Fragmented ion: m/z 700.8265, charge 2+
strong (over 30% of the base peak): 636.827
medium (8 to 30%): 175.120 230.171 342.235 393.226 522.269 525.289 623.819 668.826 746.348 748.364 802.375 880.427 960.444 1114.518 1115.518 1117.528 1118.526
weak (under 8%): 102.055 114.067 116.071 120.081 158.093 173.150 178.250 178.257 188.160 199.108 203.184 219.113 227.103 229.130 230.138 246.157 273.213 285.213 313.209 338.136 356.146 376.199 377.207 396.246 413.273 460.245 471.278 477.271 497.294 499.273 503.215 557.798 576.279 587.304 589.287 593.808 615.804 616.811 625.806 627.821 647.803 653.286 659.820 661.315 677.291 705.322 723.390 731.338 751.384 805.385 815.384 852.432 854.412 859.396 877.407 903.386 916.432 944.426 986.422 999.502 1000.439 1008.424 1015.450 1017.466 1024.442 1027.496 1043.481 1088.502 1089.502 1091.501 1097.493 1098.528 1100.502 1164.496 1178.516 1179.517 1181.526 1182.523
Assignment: (tmt)-M(ox)M(ox)EPEEFAR
Posterior probability: 0.99
Elemental formula: C56[13C]4H94N13[15N]O20S2 | Calculated monoisotopic mass: 1399.6315 Da | Precursor error: +5.0 ppm | Protein: Glutamate mutase epsilon subunit (glmE, Q24SG9) | Location: 7-15 | Residues whose order the peaks leave open: P4-E5
Identified fragments:
- 748.364: y6
- 230.171: intact tag
- 668.826: p-CH4SO++
- 175.120: y1
- 393.226: y3
- 960.444: y8-CH4SO
- 522.269: y4
- 120.081: immonium F
- 877.407: y7
- 229.130: y2-NH3
- 589.287: b3-CH4SO
- 158.093: y1-NH3
- 944.426: b6-CH4SO
- 376.199: y3-NH3
- 815.384: b5-CH4SO
- 246.157: y2
- 731.338: y6-NH3
- 1091.501: b7-CH4SO
- 377.207: b1
- 102.055: immonium E
- 859.396: y7-H2O
- 653.286: b3
- 1008.424: b6
- 1024.442: y8
- 460.245: b2-CH4SO

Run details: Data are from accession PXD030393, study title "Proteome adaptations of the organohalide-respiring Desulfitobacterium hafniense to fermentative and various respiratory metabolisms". Source organism: Desulfitobacterium hafniense DCB-2. Proteolytic enzyme: trypsin. Precursors were fragmented using HCD; instrument: Orbitrap Fusion Lumos.